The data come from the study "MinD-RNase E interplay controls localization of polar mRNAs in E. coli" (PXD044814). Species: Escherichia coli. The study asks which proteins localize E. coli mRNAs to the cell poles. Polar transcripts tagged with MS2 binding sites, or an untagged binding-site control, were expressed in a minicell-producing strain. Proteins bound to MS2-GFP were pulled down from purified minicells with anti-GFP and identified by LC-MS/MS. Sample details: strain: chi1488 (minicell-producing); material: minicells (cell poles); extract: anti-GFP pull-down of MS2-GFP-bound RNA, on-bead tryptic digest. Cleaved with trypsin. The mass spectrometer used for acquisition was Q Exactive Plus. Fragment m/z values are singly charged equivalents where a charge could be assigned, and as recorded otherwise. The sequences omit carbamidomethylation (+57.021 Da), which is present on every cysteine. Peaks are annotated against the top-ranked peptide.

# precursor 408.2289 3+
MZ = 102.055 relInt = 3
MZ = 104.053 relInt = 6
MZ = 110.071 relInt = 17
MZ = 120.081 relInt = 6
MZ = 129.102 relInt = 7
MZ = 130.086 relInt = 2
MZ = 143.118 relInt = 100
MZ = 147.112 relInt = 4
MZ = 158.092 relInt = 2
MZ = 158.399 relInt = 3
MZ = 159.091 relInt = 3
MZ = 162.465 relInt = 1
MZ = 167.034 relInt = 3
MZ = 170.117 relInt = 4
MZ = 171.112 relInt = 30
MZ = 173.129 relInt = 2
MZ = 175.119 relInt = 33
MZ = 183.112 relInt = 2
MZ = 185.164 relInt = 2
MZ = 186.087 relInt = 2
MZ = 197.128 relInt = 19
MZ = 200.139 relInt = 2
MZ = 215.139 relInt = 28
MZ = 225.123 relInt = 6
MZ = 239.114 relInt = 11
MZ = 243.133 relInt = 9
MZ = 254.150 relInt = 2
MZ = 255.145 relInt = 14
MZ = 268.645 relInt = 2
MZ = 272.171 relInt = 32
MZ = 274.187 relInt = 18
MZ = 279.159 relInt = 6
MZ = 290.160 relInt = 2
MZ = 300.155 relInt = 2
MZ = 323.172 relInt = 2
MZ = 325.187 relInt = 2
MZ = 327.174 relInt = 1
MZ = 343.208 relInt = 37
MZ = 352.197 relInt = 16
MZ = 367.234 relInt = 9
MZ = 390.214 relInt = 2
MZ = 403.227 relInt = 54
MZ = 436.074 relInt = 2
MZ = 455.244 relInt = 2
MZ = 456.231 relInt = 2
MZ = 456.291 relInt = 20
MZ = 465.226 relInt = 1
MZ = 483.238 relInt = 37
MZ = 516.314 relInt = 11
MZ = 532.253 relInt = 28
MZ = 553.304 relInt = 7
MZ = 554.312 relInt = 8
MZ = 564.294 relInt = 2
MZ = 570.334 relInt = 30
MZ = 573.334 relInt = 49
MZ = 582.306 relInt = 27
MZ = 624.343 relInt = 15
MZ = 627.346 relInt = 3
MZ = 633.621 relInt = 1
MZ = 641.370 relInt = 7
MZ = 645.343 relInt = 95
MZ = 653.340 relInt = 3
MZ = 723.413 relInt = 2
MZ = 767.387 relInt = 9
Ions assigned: 175.119 -> y1 | 272.171 -> y2 | 343.208 -> y3 | 456.291 -> y4 | 570.334 -> y5 | 641.370 -> y6 | 239.114 -> b2 | 352.197 -> b3 | 483.238 -> b4 | 582.306 -> b5 | 653.340 -> b6 | 327.174 -> b6(2+) | 767.387 -> b7 | 158.092 -> y1-17 | 255.145 -> y2-17 | 553.304 -> y5-17 | 624.343 -> y6-17 | 723.413 -> y7-17 | 465.226 -> b4-18 | 564.294 -> b5-18 | 455.244 -> a4 | 554.312 -> a5 | 104.053 -> imm. M | 110.071 -> imm. H
Candidates, best first:
1. HTIMVANLAPR: 99%
Modified residues: none | Elemental formula: C53H91N17O14S | Theoretical neutral mass: 1221.6652 Da | Intensity explained: 39% | Backbone bonds with an ion: 9 of 10 | Protein match: Methionine--tRNA ligase (metG, Q8X7E7) | Residues: 630-640 | Taxon: Escherichia coli | Observed mass: 1221.665 Da